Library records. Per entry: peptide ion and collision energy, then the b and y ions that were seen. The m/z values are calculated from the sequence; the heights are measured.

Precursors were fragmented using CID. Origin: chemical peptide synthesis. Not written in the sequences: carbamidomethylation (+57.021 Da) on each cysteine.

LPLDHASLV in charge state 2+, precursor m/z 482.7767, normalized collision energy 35
211.144	164	b2
231.170	199	y2
318.202	124	y3
321.166	7	y6++
324.179	74	b6++
324.228	74	b3
367.695	391	b7++
377.708	72	y7++
389.239	76	y4
424.237	876	b8++
426.235	999	y8++
439.255	211	b4
526.298	37	y5
576.314	45	b5
641.325	104	y6
647.351	145	b6
734.383	447	b7
754.409	218	y7
847.467	485	b8
851.462	184	y8

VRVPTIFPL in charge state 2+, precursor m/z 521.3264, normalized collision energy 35
229.155	653	y2
256.177	15	b2
277.176	21	b5++
355.245	34	b3
376.223	305	y3
407.253	56	b7++
452.298	12	b4
455.779	464	b8++
471.792	20	y8++
489.307	28	y4
553.346	15	b5
590.355	5	y5
666.430	304	b6
687.408	32	y6
786.476	32	y7
813.498	999	b7
910.551	38	b8

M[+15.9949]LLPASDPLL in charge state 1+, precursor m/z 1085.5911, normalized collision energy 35
342.239	40	y3
374.211	76	b3
457.266	17	y4
471.264	13	b4
542.301	49	b5
544.298	12	y5
615.335	4	y6
629.333	42	b6
712.388	999	y7
744.360	314	b7
825.472	217	y8
841.412	35	b8
938.556	5	y9
954.496	249	b9

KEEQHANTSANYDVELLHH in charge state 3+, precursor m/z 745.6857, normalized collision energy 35
258.127	33	b4++
258.145	33	b2
260.156	4	y4++
293.136	81	y2
326.656	18	b5++
362.175	19	b6++
374.211	45	y6++
387.187	50	b3
406.220	124	y3
419.196	81	b7++
431.725	36	y7++
469.720	116	b8++
513.236	235	b9++
513.256	235	y8++
515.246	42	b4
519.304	271	y4
548.755	305	b10++
570.278	122	y9++
605.776	684	b11++
605.796	684	y10++
648.346	488	y5
649.312	206	y11++
652.305	232	b5
687.308	800	b12++
699.836	227	y12++
723.342	229	b6
744.821	1	b13++
747.415	27	y6
756.857	58	y13++
792.376	178	y14++
794.355	482	b14++
837.385	113	b7
858.877	453	b15++
860.906	236	y15++
862.442	957	y7
915.419	400	b16++
924.935	40	y16++
938.433	77	b8
971.961	573	b17++
989.456	106	y17++
1025.465	506	b9
1025.505	506	y8
1040.490	999	b18++
1053.977	259	y18++
1096.502	135	b10
1139.548	335	y9
1210.545	209	b11
1210.585	209	y10
1297.617	88	y11
1373.608	18	b12
1398.665	27	y12
1488.635	10	b13
1512.708	11	y13
1583.745	4	y14
1587.703	1	b14
1716.746	2	b15
1829.830	1	b16
1942.914	5	b17

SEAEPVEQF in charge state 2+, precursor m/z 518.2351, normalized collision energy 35
166.086	282	y1
217.082	148	b2
288.119	48	b3
294.145	166	y2
417.162	899	b4
423.187	111	y3
514.214	2	b5
522.256	5	y4
613.283	168	b6
619.309	999	y5
742.325	236	b7
748.351	25	y6
819.388	42	y7
870.384	369	b8

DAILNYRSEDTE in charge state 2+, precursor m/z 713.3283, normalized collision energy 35
249.108	97	y2
300.155	342	b3
364.135	60	y3
413.239	161	b4
450.191	3	y7++
467.243	14	b8++
493.178	22	y4
507.212	9	y8++
527.282	104	b5
531.764	16	b9++
563.754	142	y9++
580.210	184	y5
589.278	73	b10++
639.802	999	b11++
655.815	102	y11++
690.346	149	b6
736.311	273	y6
846.447	307	b7
899.374	366	y7
933.479	77	b8
1013.417	667	y8
1062.521	272	b9
1126.501	551	y9
1177.548	267	b10
1239.585	22	y10
1278.596	90	b11
1310.622	1	y11

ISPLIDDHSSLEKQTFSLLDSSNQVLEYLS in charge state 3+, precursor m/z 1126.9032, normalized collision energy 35
382.197	113	y3
411.260	14	b4
446.232	21	b8++
489.748	55	b9++
511.240	65	y4
524.344	116	b5
533.264	32	b10++
589.806	62	b11++
624.324	146	y5
639.371	96	b6
654.328	36	b12++
718.375	103	b13++
723.392	94	y6
754.398	123	b7
782.404	222	b14++
832.928	190	b15++
851.451	153	y7
891.457	177	b8
906.462	777	b16++
949.978	688	b17++
965.494	214	y8
978.489	286	b9
1036.531	308	y18++
1052.526	506	y9
1063.062	999	b19++
1065.521	495	b10
1101.052	340	y19++
1120.576	18	b20++
1139.558	82	y10
1157.594	90	y20++
1164.092	343	b21++
1178.605	167	b11
1207.608	347	b22++
1244.626	86	y22++
1254.585	325	y11
1264.629	239	b23++
1307.648	406	b12
1313.156	92	y23++
1328.659	447	b24++
1367.669	319	y12
1370.669	262	y24++
1378.193	619	b25++
1428.183	148	y25++
1435.743	496	b13
1484.725	118	y26++
1541.267	99	y27++
1563.801	54	b14
1567.785	252	y14
1633.309	57	y29++
1637.330	89	b29++
1664.849	21	b15
1714.853	69	y15
1811.917	29	b16
1815.901	64	y16
1898.949	25	b17

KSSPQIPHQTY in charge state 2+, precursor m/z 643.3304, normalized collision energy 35
182.081	17	y1
216.134	47	b2
283.129	67	y2
303.166	58	b3
321.184	7	b6++
323.153	4	y5++
379.695	3	y6++
400.219	25	b4
411.187	135	y3
438.240	94	b8++
443.725	13	y7++
492.251	47	y8++
502.270	873	b9++
528.278	65	b5
535.767	65	y9++
548.246	168	y4
552.793	999	b10++
579.283	37	y10++
641.362	1	b6
645.299	11	y5
738.414	55	b7
758.383	130	y6
875.473	462	b8
886.442	12	y7
983.495	206	y8
1003.532	110	b9
1070.526	103	y9
1104.580	13	b10
1157.559	200	y10

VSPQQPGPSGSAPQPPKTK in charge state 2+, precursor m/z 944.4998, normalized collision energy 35
284.160	1	b3
376.255	4	y3
412.219	8	b4
473.308	12	y4
477.274	4	y9++
540.278	65	b5
549.301	2	y11++
570.361	175	y5
626.338	6	y13++
637.330	4	b6
674.865	47	y14++
694.352	9	b7
698.420	6	y6
738.894	27	y15++
791.405	1	b8
795.472	98	y7
851.450	999	y17++
866.509	27	y8
871.447	21	b18++
878.437	10	b9
894.966	33	y18++
935.458	107	b10
953.541	8	y9
1010.563	27	y10
1022.490	10	b11
1093.527	44	b12
1097.595	6	y11
1190.580	2	b13
1194.648	49	y12
1251.669	39	y13
1318.639	102	b14
1348.722	650	y14
1415.691	4	b15
1476.781	13	y15
1512.744	1	b16
1604.839	4	y16
1640.839	2	b17
1701.892	2	y17
1741.887	1	b18

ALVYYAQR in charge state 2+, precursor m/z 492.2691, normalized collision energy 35
269.143	2	y4++
284.197	432	b3
303.178	111	y2
350.674	9	y5++
374.215	245	y3
447.260	192	b4
537.278	599	y4
610.324	155	b5
681.361	91	b6
700.341	999	y5
799.410	802	y6
809.419	76	b7
912.494	2	y7